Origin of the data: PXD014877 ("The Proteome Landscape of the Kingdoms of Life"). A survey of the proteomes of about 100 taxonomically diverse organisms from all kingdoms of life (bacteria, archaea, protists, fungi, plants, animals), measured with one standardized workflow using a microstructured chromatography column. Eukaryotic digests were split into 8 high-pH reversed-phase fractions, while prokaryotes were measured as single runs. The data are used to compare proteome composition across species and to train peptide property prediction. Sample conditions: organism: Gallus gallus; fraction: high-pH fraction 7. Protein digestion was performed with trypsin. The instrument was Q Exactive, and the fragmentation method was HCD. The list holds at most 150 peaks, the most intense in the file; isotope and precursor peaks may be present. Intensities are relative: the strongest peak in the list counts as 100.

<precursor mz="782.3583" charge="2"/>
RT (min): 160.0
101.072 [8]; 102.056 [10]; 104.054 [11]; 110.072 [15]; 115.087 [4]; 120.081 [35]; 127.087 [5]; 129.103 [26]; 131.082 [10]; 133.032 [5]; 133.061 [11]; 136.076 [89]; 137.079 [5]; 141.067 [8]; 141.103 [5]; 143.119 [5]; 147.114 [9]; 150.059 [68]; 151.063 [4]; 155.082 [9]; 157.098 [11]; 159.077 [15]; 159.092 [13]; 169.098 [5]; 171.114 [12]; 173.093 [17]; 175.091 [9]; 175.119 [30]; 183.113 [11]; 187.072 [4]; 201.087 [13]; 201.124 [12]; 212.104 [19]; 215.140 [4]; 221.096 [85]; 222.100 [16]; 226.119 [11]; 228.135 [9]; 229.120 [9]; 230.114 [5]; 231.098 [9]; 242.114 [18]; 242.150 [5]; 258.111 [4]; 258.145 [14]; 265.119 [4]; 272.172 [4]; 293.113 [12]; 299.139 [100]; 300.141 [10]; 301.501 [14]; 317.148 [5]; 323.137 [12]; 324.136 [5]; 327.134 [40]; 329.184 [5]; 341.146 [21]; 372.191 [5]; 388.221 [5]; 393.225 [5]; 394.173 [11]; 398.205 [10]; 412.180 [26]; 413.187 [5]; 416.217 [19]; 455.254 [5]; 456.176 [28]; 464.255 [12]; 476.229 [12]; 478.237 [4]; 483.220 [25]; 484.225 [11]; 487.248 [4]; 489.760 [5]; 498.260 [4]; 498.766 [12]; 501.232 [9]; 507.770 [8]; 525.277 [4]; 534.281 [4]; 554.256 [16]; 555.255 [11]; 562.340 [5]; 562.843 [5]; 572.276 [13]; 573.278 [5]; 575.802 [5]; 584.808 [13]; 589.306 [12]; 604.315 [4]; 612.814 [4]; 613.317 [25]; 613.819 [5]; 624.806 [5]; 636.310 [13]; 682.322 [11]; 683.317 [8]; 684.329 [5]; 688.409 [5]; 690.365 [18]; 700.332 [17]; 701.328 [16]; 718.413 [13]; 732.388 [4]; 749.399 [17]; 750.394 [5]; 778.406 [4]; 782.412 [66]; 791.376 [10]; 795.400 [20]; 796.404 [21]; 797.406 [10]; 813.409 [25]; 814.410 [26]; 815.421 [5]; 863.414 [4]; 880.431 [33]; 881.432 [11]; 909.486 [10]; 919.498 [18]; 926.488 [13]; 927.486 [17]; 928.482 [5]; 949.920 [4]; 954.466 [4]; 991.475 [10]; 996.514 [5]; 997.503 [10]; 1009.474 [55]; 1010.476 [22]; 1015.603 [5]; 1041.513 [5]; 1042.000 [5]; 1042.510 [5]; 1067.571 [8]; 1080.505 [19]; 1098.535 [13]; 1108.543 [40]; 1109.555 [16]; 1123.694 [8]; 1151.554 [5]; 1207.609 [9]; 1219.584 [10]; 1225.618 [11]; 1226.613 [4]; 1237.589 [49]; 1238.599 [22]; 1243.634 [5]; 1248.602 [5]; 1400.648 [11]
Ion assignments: 175.119: y1, 476.229: y3, 589.306: y4, 690.365: y5, 880.431: y6, 1108.543: y8, 1237.589: y9, 1400.648: y10, 327.134: b2, 456.176: b3, 572.276: y4-NH3, 863.414: y6-NH3, 1219.584: y9-H2O, 299.139: a2, 102.056: immonium E, 136.076: immonium Y, 159.092: immonium W, 137.079: immonium Y isotope, 300.141: a2 isotope, 573.278: y4-NH3 isotope, 881.432: y6 isotope, 1109.555: y8 isotope, 1238.599: y9 isotope
Top hit: YYEIDW(+3.99)TLWDR - probable, 90%
Modifications: oxidation to kynurenine on W6; Formula: C74H98N16O22; Monoisotopic mass: 1562.7042 Da; Matched intensity: 28%; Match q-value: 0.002; Source protein: E1 ubiquitin-activating enzyme (uba1, A0A8M2B975); Protein's organism: Danio rerio; Observed mass: 1562.702 Da; Order taken from the database: I4-D5, W9-D10